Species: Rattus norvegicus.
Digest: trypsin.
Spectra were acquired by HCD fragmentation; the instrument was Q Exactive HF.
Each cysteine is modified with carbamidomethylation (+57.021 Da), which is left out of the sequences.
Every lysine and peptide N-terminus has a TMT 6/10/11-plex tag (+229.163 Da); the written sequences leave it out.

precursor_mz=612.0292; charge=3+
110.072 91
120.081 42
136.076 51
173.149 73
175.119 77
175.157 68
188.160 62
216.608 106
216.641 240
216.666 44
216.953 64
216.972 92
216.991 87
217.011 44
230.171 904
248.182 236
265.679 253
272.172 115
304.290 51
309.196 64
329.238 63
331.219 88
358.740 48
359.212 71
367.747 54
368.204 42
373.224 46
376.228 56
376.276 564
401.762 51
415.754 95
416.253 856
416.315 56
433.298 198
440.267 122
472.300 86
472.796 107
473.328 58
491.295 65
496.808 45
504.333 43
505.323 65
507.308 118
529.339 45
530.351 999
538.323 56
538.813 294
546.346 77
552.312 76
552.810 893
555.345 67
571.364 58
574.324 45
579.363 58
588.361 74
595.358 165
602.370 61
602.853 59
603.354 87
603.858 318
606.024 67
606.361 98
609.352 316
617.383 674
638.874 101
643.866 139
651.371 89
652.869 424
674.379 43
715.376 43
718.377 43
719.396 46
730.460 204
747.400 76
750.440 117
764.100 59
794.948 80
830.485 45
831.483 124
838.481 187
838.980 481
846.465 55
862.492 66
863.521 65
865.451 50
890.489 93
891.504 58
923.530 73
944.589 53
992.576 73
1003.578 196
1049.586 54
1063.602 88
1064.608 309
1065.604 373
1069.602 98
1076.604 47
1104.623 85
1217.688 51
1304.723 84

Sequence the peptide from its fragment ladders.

The neutral mass of the precursor (m/z 612.0292, 3+) is 1833.066 Da.

y series, read from the C-terminus, starting from water plus a proton (19.018):
y1 376.276: +357.258 = K(+229.16)
y2 433.298: +57.022 = G
y3 530.351: +97.053 = P
y4 617.383: +87.032 = S
y5 730.460: +113.077 = L/I
y6 890.489: +160.029 = C(+57.02)
y7 1003.578: +113.089 = L/I
How far from the last y ion to MH+? 830.50 = residues left unassigned

b series, N-terminal end first, starting from the mass of a proton (1.007):
b 944.589: +943.582 = residues left unassigned
b 1104.623: +160.034 = C(+57.02)
b 1217.688: +113.065 = L/I
b 1304.723: +87.035 = S
Last b -> MH+ - H2O (whole peptide): 511.34 = residues left unassigned

Combined: {830.50}LCLSPGK. These steps give only the mass of each gap. Mass does not tell L from I, so L stands for either.

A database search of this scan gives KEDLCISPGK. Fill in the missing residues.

- (tmt)-K(tmt)ED: calculated 830.490, observed 830.50
Total: 1833.064 Da calculated, 1833.066 Da from the precursor.

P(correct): 0.99
Fragment annotation:
230.17  intact tag
265.68  y3 2+
309.20  y4 2+
358.74  b2 2+
376.28  y1
416.25  b3 2+
433.30  y2
472.80  b4 2+
530.35  y3
552.81  b5 2+
606.02  precursor-H2O 3+
606.36  precursor-NH3 3+
609.35  b6 2+
617.38  y4
643.87  b7-H2O 2+
652.87  b7 2+
730.46  y5
890.49  y6
944.59  b4
1003.58  y7
1104.62  b5
1217.69  b6
1304.72  b7